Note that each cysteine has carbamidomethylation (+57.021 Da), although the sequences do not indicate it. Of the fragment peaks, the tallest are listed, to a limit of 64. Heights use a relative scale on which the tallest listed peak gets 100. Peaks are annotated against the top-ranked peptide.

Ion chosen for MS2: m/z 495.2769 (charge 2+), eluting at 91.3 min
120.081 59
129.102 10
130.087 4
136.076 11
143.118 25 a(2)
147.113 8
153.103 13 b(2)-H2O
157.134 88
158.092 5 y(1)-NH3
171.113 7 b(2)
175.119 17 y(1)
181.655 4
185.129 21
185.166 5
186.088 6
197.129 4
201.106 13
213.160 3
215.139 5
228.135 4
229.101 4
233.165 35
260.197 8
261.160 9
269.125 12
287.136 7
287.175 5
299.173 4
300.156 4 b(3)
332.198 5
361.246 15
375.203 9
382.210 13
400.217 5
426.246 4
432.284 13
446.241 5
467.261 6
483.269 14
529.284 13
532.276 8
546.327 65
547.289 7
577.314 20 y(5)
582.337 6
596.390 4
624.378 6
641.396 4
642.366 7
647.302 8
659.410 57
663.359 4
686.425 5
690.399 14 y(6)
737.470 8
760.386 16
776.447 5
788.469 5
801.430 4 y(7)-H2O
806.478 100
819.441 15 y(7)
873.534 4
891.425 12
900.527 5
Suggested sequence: GIELGTLMR [90%]
PTMs: none; Formula: C42H76N12O13S; Theoretical neutral mass: 988.5376 Da; Error: +1.7 ppm; Intensity explained: 14%; Protein match: Glycerol-3-phosphate dehydrogenase [NAD(P)+] 2 (gpsA2, P9WN77); Position in protein: 111-119; Protein's organism: Mycobacterium tuberculosis; Order taken from the database: G1-I2, G5-M8
Likely interfering peptide: ALFINATLK (2+), giving y(1) = 147.11 | b(2) = 185.13 | y(2) = 260.20 | b(3) = 332.20 | y(3) = 361.25 | y(4) = 432.28 | y(5) = 546.33 | y(6) = 659.41 | y(7) = 806.48

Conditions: Material from Mycobacterium tuberculosis H37Rv was analysed. The sample was digested using trypsin. MS/MS acquired on Orbitrap Eclipse.